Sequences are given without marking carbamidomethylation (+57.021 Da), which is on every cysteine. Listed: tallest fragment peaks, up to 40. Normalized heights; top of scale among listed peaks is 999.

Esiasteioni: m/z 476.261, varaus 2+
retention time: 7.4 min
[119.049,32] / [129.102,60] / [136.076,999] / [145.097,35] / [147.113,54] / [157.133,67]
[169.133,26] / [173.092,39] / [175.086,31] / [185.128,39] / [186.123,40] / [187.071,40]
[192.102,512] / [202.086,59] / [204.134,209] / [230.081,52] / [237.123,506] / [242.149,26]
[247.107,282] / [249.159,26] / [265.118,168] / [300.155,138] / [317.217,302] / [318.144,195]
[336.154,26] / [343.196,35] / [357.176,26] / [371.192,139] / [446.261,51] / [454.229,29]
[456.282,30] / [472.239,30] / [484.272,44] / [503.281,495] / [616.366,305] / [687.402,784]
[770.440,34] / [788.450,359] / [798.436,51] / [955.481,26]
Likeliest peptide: YTAIGELGK
Certainty: 99%
Close rivals: none found
Molecular formula: C43H70N10O14
Calculated monoisotopic mass: 950.5073 Da
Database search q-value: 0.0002
Residues whose order the peaks leave open: none
Annotation: imm(Y) = 136.076, y7 = 687.402, a2 = 237.123, y5 = 503.281, y8 = 788.450, y6 = 616.366, y3 = 317.217, b2-H2O = 247.107, y2 = 204.134, b3-H2O = 318.144, b2 = 265.118, AIGE internal = 371.192, IGE internal = 300.155, AI-CO internal = 157.133, y1-H2O = 129.102, y1 = 147.113, y4 = 446.261, GE internal = 187.071, y2-H2O = 186.123, TA internal = 173.092, AI internal = 185.128, TAIG internal = 343.196, TA-CO internal = 145.097, y8-H2O = 770.440, b3 = 336.154, AIG internal = 242.149, GELG internal = 357.176

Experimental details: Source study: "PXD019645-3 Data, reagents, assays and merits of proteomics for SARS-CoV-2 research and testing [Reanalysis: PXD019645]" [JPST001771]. The sample: material: cells. Protein digestion was performed with trypsin. The instrument was Orbitrap Fusion Lumos.